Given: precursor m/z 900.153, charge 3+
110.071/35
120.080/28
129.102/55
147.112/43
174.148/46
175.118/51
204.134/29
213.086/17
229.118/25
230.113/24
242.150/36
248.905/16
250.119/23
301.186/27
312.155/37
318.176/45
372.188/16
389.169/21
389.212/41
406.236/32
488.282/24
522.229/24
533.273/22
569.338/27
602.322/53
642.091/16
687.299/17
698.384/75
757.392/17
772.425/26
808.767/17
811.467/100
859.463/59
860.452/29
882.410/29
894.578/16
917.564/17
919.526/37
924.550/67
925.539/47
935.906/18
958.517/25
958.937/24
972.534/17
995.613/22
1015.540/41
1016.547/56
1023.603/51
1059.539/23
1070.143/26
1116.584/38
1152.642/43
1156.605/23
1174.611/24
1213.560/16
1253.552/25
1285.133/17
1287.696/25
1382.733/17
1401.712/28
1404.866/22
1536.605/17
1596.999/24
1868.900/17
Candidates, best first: {"RAELVEIIVETEAQTGVSGINVAGGGK picked at isotope +1": "90%"}
Cleavages seen: 18 of 26
Protein match: Periaxin (PRX, Q9BXM0)
Location: 13-39
Organism: Homo sapiens
Order taken from the database: R1-V5, T11-E12, A13-Q14, G19-I20
Identified fragments: 129.102 -> y1-H2O; 147.112 -> y1; 204.134 -> y2; 229.118 -> internal VE; 230.113 -> internal QT; 318.176 -> y4; 372.188 -> y5-NH3; 389.212 -> y5; 406.236 -> b7++; 488.282 -> y6; 569.338 -> b5; 602.322 -> y7; 698.384 -> b6; 772.425 -> y9; 811.467 -> b7; 859.463 -> y10; 924.550 -> b8; 958.517 -> y11; 1015.540 -> y12; 1016.547 -> y12 isotope; 1023.603 -> b9; 1116.584 -> y13; 1152.642 -> b10; 1382.733 -> b12

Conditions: Sample source (organism): Homo sapiens. Sample details: clinical group: histologically normal; time: adult; material: spinal cord; extract: basic reversed-phase peptide fractionation; method: basic reversed-phase fractionation, LTQ Orbitrap Elite; fraction: 14. Digestion was done with trypsin. Fragmentation | HCD.